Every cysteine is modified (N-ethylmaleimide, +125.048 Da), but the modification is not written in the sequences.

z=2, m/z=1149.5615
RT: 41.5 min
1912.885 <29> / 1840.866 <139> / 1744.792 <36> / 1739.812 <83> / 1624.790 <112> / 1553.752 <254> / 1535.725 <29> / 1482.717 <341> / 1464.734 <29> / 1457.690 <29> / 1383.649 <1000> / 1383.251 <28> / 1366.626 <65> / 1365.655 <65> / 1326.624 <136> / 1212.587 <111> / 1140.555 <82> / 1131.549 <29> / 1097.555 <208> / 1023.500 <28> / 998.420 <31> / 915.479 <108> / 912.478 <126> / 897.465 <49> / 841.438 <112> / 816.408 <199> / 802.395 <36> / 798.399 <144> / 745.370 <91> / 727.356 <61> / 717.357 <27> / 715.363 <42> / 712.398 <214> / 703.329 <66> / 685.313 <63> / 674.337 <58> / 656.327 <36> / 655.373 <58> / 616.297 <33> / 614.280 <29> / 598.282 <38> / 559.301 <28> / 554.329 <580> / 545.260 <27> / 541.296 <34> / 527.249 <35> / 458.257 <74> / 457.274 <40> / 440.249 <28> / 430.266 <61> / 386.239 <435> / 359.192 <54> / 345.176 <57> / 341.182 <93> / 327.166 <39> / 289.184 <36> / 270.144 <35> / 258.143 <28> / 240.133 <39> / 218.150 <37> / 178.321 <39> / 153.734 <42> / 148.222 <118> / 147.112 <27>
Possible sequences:
- LSSAVTDAAVGNDGQAEGTPAPAAK (0.99)
Modifications: none | Calculated monoisotopic mass: 2297.1135 Da | Intensity explained: 89% | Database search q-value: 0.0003 | Protein: BY PROTMAP: gi|342319566|gb|EGU11513.1| Proteophosphoglycan ppg4 [Rhodotorula glutinis ATCC 204091] (FGENESH: predicted gene_6.22, A0A0K3CBW3) | Protein positions: 425-449
Labelled peaks:
ion	m/z
y1	147.11
y2	218.15
y3	289.18
y4	386.24
y5	457.27
y6	554.33
y7	655.37
y8	712.40
y9	841.44
y10	912.48
y12	1097.56
y13	1212.59
y14	1326.62
y15	1383.65
y16	1482.72
y17	1553.75
y18	1624.79
y19	1739.81
y20	1840.87
b4	359.19
b5	458.26
b6	559.30
b7	674.34
b8	745.37
b9	816.41
b10	915.48
b16	1457.69
b19	1744.79
b21	1912.89
y11-NH3	1023.50
y13-NH3++	598.28
y15-NH3	1366.63
y17-H2O	1535.73
b3-H2O	270.14
b4-H2O	341.18
b5-H2O	440.25
b6-H2O	541.30
b7-H2O	656.33
b8-H2O	727.36
b9-H2O	798.40
b10-H2O	897.47
a5	430.27
precursor-H2O++	1140.56
internal-APA	240.13
internal-SAV	258.14
internal-GTPA	327.17
internal-SSAV	345.18

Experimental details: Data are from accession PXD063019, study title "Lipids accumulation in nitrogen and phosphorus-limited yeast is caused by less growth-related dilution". Species in the dataset: Yarrowia lipolytica and Rhodotorula toruloides. Experimental condition: strain: IFO0880; material: cells; method: label-free data-dependent acquisition, Orbitrap Fusion Lumos. Proteolysis: trypsin. Precursor fragmentation: HCD.